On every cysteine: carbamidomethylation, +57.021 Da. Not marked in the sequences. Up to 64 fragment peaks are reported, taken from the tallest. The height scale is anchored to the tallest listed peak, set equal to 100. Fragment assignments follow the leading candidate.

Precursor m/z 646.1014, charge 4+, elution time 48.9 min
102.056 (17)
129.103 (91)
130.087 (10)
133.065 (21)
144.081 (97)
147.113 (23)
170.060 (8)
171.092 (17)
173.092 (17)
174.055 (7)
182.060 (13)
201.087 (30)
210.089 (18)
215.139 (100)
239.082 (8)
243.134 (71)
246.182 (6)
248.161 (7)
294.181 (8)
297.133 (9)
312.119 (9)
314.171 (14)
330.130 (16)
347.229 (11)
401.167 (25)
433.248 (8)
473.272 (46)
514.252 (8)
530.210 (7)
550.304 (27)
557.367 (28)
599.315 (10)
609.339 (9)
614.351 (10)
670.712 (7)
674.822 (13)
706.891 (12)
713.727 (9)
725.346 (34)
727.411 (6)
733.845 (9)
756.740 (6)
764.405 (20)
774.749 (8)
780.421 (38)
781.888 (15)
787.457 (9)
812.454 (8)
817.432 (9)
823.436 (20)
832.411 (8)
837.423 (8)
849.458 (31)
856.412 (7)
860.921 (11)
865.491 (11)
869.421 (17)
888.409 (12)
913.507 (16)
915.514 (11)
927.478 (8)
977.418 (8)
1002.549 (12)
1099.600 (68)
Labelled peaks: 215.139: a2+ | 129.103: y1-H2O+ | 243.134: b2+ | 1099.600: y11+ | 780.421: y23+++ | 849.458: y17++ | 201.087: internal EA | 557.367: y5+ | 550.304: y11++ | 401.167: internal AEEA | 147.113: y1+ | 764.405: y15++ | 823.436: y24+++ | 102.056: imm(E) | 173.092: internal AT | 330.130: internal EAE | 913.507: y18++ | 314.171: b3+ | 1002.549: y10+ | 706.891: y14++ | 915.514: y9+ | 347.229: y3+ | 130.087: y1-NH3+ | 614.351: y12++ | 609.339: y18+++ | 787.457: y7+ | 312.119: internal EAE-H2O | 713.727: y21+++ | 670.712: y20+++ | 246.182: y2+ | 756.740: y22+++
Proposed peptide: IEAEEAIKGLN[Deamidated]GQKPSGATEPITVK
How sure: secure, 98%
PTMs: deamidation on N11
Chemical formula: C112H189N29O40
Precursor error: +4.6 ppm
Share of listed intensity explained: 61%
Source protein: ELAV-like protein 4 (Elavl4, Q61701)
Location: 189-213
Taxon: Mus musculus

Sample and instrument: The sample was taken from Mus musculus. The sample: material: brain hemisphere dissociated cells; genotype: wild type (R6/2 littermate); treatment: UV cross-linked (254 nm); extract: oligo(dT) pull-down of RNA-bound peptides; method: Q Exactive HF, C18 nanoLC, DDA. Protease: trypsin. Fragmentation was done with HCD.